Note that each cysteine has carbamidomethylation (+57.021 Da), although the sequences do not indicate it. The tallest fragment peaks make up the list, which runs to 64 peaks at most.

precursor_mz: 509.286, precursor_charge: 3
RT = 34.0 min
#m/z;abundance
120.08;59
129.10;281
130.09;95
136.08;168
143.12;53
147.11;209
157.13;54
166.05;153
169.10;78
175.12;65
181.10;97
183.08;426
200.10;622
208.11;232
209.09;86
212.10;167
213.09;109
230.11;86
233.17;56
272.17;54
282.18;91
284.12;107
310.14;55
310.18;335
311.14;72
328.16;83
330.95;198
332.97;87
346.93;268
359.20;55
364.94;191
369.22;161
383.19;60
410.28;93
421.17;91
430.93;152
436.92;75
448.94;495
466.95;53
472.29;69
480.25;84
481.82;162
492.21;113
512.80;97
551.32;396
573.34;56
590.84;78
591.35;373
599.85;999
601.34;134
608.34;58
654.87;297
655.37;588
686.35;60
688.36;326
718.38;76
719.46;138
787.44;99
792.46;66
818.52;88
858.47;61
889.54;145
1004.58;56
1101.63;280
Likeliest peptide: AQQPPDAVKPAIYK - confident
Modifications: none | Formula: C70H112N18O20 | Matched intensity: 57% | Bond coverage: 8 of 13 | From protein: General transcription factor 3C polypeptide 2 (GTF3C2, Q8WUA4) | Location: 521-534 | Measured neutral mass: 1524.836 Da
Fragment assignments:
147.11,y_1
310.18,y_2
591.35,y_5
818.52,y_7
1004.58,y_9
1101.63,y_10
551.32,y_10(2+)
599.85,y_11(2+)
200.10,b_2
328.16,b_3
129.10,y_1-H2O
130.09,y_1-NH3
590.84,y_11-H2O(2+)
654.87,y_12-H2O(2+)
655.37,y_12-NH3(2+)
183.08,b_2-NH3
311.14,b_3-NH3
169.10,PA internal
213.09,PD internal
282.18,PAI internal
284.12,PDA internal
310.14,PPD internal
383.19,PDAV internal
410.28,KPAI internal
608.34,PPDAVK internal
136.08,immonium Y
Likely interfering peptide: ASAVSELSPR, 2+, precursor 508.77. Ions: y_1 175.12, b_3 230.11, y_2 272.17, y_3 359.20, y_4 472.29, y_6 688.36, y_7 787.44, y_8 858.47

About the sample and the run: Organism of origin: Homo sapiens. These are HCD spectra.